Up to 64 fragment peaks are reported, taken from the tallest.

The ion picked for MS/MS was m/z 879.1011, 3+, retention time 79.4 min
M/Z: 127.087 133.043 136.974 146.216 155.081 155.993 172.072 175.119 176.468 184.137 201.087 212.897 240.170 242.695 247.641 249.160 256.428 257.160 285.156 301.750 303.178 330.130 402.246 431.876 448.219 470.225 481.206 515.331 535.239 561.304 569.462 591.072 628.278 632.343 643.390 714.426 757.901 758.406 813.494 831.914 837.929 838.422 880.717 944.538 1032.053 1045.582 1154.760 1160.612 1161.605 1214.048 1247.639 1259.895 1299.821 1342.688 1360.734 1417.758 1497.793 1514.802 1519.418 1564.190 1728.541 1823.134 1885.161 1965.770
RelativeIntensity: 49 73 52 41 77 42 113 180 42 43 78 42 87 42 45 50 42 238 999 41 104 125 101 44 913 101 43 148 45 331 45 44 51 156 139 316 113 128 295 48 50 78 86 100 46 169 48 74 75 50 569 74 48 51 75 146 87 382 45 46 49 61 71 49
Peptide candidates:
1. (+43.01)-GAIYLAEEAC(+57.02)PGISDTMVAQLVQR (confidence 99%)
Chemical formula: C112H183N31O38S2; Monoisotopic mass: 2634.2782 Da; Error: +1.3 ppm; Explained intensity: 77%; Backbone bonds with an ion: 19 of 23; Organism: Homo sapiens; Neutral mass: 2634.281 Da; Order not shown by the fragments: G1-A2, E7-C10
Interpreted peaks:
175.119 y1
303.178 y2
402.246 y3
515.331 y4
643.390 y5
714.426 y6
813.494 y7
944.538 y8
1045.582 y9
1160.612 y10
1247.639 y11
1360.734 y12
1417.758 y13
1514.802 y14
757.901 y14(2+)
172.072 b2
285.156 b3
448.219 b4
561.304 b5
632.343 b6
257.160 a3
127.087 int PG-CO
155.081 int PG
201.087 int AE
330.130 int AEE
470.225 int PGISD
133.043 Imm-C(cam)
758.406 y14(2+)+i

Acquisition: The specimen is from Homo sapiens. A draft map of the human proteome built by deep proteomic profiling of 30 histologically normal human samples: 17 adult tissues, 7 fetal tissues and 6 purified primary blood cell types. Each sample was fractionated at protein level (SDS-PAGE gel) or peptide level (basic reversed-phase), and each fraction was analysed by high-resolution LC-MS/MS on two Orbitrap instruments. Conditions of this sample: clinical group: histologically normal; time: adult; material: CD4+ T cells; extract: basic reversed-phase peptide fractionation; method: basic reversed-phase fractionation, LTQ Orbitrap Elite; fraction: 19. Enzymatic digestion was performed using trypsin. Note that fragmentation was by HCD.